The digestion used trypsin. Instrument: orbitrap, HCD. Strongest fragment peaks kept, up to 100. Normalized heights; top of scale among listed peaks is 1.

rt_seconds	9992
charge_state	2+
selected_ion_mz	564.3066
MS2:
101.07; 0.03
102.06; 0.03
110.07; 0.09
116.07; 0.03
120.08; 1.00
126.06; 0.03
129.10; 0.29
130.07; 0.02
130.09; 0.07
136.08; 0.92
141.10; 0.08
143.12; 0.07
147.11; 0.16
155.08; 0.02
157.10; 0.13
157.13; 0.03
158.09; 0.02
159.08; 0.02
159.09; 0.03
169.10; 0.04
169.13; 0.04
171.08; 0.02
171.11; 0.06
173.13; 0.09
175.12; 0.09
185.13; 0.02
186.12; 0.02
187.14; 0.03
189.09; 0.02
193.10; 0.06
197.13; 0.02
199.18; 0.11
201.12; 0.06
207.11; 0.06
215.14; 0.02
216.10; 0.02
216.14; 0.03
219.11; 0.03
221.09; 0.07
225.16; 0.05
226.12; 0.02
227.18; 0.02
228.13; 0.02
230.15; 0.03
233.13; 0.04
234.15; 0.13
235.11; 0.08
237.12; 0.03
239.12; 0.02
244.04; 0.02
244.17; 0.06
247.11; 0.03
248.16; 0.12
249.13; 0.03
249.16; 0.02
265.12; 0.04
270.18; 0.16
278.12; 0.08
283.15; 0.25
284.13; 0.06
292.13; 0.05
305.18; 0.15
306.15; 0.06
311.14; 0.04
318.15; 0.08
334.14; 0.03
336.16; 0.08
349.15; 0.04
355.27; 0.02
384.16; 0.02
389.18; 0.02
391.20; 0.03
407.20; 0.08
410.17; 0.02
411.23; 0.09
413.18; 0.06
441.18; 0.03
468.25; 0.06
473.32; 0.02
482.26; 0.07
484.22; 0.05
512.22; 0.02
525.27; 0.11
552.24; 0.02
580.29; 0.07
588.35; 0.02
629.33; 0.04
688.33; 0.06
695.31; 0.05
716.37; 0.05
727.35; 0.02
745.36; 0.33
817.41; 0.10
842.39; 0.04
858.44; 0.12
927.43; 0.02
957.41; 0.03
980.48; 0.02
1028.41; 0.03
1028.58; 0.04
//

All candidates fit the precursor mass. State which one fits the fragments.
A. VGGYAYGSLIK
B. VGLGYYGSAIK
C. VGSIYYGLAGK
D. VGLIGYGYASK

The answer is D.

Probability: 99%
Assigned peaks: {"y1": 147.11, "y2": 234.15, "y3": 305.18, "y4": 468.25, "y5": 525.27, "y6": 688.33, "y7": 745.36, "y8": 858.44, "b2": 157.10, "b3": 270.18, "y1-NH3": 130.09, "y2-H2O": 216.14, "y6-NH3^2": 336.16, "y7-H2O": 727.35, "a2": 129.10, "internal GYG": 278.12, "internal GYA": 292.13, "internal YGY": 384.16, "internal IGYG": 391.20, "internal GYGY": 441.18, "imm. Y": 136.08}